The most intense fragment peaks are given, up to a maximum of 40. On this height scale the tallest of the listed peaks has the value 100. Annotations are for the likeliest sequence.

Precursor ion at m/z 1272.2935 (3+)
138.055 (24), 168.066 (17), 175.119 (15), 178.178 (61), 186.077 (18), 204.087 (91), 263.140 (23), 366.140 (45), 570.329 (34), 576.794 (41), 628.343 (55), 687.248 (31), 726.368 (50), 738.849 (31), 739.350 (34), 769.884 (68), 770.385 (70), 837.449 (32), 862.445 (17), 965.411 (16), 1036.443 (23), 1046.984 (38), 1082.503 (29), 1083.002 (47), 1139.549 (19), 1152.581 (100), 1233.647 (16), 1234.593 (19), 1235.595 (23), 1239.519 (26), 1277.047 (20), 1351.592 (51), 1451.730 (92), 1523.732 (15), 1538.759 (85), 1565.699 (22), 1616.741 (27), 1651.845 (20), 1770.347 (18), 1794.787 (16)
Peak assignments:
175.119  y1+
576.794  y11++
628.343  y6+
726.368  y14++
769.884  y15++
770.385  y15++ isotope
965.411  b8+
1036.443  b9+
1152.581  y11+
1351.592  b12+
1451.730  y14+
1538.759  y15+
1651.845  y16+
Sequence: TLYEEAEEASDISQQVANLAISPTTPGPSWPGDALR picked at isotope +1
P(correct): 0.90
PTMs: none; Calculated monoisotopic mass: 3812.8381 Da; Share of listed intensity explained: 46%

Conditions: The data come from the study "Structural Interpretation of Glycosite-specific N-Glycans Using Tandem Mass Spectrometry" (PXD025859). The protein sample was treated with trypsin for digestion. Peptides were fragmented with HCD and the spectra were recorded on Orbitrap Fusion Lumos.